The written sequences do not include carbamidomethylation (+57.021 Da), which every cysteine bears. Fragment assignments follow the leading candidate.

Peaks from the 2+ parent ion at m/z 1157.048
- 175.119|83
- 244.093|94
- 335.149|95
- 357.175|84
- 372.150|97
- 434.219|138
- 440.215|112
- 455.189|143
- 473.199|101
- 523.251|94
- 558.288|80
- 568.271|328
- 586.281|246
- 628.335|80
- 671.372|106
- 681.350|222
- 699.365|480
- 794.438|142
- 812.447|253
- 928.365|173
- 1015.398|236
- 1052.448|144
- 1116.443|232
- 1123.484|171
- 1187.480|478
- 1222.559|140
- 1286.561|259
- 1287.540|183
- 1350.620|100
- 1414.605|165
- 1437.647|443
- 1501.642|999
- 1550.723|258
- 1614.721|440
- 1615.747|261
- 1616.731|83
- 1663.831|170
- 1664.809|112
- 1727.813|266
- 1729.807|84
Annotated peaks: 1501.642: y13 | 699.365: b7 | 1187.480: y10 | 1437.647: y13-CH4SO | 1614.721: y14 | 568.271: b6-H2O | 1727.813: y15 | 1615.747: y14 M+1 | 1286.561: y11 | 1550.723: y14-CH4SO | 812.447: b8 | 586.281: b6 | 1015.398: y8 | 1116.443: y9 | 681.350: b7-H2O | 928.365: y7 | 1123.484: y10-CH4SO | 1414.605: y12 | 1052.448: y9-CH4SO | 455.189: b5-H2O | 794.438: b8-H2O | 1222.559: y11-CH4SO | 434.219: y3 | 671.372: a7 | 473.199: b5 | 1350.620: y12-CH4SO | 372.150: b4 | 335.149: y2 | 244.093: b3 | 1616.731: y14 M+2 | 175.119: y1 | 558.288: a6
Possible identities:
1) AGDQTLLISQVATSTMM(+15.99)DVCR	50%
2) AGDQTLLISQVATSTM(+15.99)MDVCR	45%
Species: Homo sapiens

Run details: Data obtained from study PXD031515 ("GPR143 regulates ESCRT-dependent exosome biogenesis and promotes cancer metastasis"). The material is from Homo sapiens. Recorded on Q Exactive.